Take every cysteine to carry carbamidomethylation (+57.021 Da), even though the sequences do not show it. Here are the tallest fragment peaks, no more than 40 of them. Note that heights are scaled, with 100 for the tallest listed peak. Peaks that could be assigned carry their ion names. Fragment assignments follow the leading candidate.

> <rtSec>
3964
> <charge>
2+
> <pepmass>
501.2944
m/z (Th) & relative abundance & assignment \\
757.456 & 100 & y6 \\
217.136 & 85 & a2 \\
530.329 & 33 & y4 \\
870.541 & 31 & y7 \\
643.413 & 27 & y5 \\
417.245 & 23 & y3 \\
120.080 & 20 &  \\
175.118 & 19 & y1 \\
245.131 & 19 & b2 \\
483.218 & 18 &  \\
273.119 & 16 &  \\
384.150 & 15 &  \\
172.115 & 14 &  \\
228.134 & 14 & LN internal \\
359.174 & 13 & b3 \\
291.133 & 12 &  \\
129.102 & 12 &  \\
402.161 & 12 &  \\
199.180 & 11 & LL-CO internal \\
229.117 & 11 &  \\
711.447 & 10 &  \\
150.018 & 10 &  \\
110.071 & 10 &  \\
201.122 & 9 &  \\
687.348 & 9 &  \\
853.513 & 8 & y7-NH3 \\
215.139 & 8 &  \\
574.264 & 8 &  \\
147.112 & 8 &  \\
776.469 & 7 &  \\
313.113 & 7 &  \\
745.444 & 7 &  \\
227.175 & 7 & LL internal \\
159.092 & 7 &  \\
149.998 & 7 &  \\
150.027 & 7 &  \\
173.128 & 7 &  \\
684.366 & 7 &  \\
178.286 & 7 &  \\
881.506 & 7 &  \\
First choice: MLNLLLER
Confidence: confident
Modifications: none
Chemical formula: C44H80N12O12S
Precursor error: +0.3 ppm
Share of listed intensity explained: 59%
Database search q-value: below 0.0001
Order not shown by the fragments: L6-E7

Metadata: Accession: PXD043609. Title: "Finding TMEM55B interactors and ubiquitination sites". Taxonomy: Homo sapiens. Recorded for this sample: strain: U2OS; material: cells; genotype: overexpression of TMEM55B-GFP; extract: GFP immunoprecipitation, gel bands. The proteins had been digested by trypsin. How were the spectra acquired? On Orbitrap Fusion Lumos, using HCD.